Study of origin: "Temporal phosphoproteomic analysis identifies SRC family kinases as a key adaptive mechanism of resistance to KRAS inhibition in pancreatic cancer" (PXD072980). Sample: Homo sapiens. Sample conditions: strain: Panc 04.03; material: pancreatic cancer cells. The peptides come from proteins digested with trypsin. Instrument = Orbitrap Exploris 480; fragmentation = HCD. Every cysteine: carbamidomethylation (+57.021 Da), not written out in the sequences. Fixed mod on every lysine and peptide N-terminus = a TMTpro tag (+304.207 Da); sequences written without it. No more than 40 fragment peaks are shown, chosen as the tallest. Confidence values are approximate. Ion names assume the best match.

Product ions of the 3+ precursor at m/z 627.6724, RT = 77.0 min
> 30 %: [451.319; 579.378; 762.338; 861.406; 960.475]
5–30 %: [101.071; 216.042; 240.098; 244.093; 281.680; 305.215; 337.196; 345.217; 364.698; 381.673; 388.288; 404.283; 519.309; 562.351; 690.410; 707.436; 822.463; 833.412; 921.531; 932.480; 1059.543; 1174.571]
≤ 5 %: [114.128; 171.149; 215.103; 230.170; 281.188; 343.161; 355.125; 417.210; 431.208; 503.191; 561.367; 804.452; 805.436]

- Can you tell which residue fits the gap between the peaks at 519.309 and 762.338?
  A difference of 243.029 is observed; it matches tyrosine (Y) with phosphorylation, residue mass 243.030.

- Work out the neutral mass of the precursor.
  First m/z − 1.00728, then × 3: 1879.995 Da.

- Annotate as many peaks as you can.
  - 101.071: Imm-Q
- 215.103: int(VD)
- 216.042: Imm-Y(ph)
- 244.093: int(DQ)
- 281.680: y2-NH3(2+)
- 305.215: intact tag
- 343.161: int(VDQ)
- 404.283: b1
- 451.319: y1
- 519.309: b2
- 561.367: y2-H2O
- 562.351: y2-NH3
- 579.378: y2
- 690.410: y3-NH3
- 707.436: y3
- 762.338: b3
- 804.452: y4-H2O
- 805.436: y4-NH3
- 822.463: y4
- 833.412: a4
- 861.406: b4
- 921.531: y5
- 932.480: a5
- 960.475: b5
- 1059.543: b6
- 1174.571: b7

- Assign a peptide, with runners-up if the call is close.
  VDY[Phospho]VVVDQQK
Chance of being right: 0.99

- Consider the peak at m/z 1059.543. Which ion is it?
  That's b6 at m/z 1059.543, in other words the first 6 residues (VDYVVV), charge 1+.

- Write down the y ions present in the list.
  y1, y2, y3, y4 and y5.

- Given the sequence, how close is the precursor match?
  The error is +0.6 ppm, given a calculated m/z of 627.6720.

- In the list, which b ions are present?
  b1, b2, b3, b4, b5, b6 and b7.